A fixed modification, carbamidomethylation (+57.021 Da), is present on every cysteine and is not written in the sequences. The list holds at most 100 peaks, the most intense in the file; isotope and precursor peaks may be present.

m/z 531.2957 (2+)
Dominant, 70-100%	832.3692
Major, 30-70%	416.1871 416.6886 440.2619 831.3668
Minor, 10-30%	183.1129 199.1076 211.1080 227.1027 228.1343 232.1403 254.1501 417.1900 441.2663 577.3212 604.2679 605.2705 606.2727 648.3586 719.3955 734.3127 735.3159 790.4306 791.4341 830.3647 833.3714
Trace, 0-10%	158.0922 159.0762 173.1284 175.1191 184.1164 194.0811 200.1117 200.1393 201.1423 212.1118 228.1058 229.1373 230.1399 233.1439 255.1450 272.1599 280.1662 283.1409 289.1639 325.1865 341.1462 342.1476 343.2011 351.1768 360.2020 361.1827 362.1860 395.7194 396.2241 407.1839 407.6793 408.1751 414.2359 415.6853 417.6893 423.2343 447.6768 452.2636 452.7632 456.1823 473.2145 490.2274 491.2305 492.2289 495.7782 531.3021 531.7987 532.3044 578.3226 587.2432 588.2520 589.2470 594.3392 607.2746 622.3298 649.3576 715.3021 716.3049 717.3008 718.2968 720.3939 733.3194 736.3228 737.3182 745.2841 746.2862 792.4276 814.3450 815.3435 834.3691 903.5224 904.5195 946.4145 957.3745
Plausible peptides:
1. ASIAAAHPAPR (prob. 0.99)
Modifications: none
Elemental formula: C46H76N16O13
Theoretical neutral mass: 1060.5778 Da
Explained intensity: 28%
Protein match: Uncharacterized protein (SPO1352a, V5V0J8)
Organism: Ruegeria pomeroyi
Observed mass: 1060.577 Da
Residues the ladder does not order: none
Marked peaks: 158.0922 = y_1-17, 159.0762 = b_2, 175.1191 = y_1, 254.1501 = b_3-18, 255.1450 = y_2-17, 272.1599 = b_3, 289.1639 = y_5^2, 325.1865 = b_4-18, 343.2011 = b_4, 351.1768 = internal AAAH, 360.2020 = b_8^2, 395.7194 = b_9^2, 396.2241 = b_5-18, 414.2359 = b_5, 423.2343 = y_4-17, 440.2619 = y_4, 441.2663 = y_4 13C, 452.2636 = y_9^2, 452.7632 = y_9^2 13C, 495.7782 = y_10^2, 577.3212 = y_5, 578.3226 = y_5 13C, 594.3392 = a_7, 622.3298 = b_7, 648.3586 = y_6, 649.3576 = y_6 13C, 719.3955 = b_8, 720.3939 = b_8 13C, 790.4306 = b_9, 791.4341 = b_9 13C, 903.5224 = y_9, 904.5195 = y_9 13C

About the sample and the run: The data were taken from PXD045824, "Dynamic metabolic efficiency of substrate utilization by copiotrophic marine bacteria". Species listed for the study: Alteromonas macleodii and Ruegeria pomeroyi DSS-3. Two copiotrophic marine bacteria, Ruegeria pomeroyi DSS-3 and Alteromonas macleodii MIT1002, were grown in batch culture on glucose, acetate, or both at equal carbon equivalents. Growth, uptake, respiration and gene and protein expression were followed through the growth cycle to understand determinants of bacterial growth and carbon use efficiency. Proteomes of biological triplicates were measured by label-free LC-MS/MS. Sample conditions: strain: DSS-3; material: cells; medium: acetate. The peptides come from proteins digested with trypsin. MS/MS acquired on Orbitrap Fusion.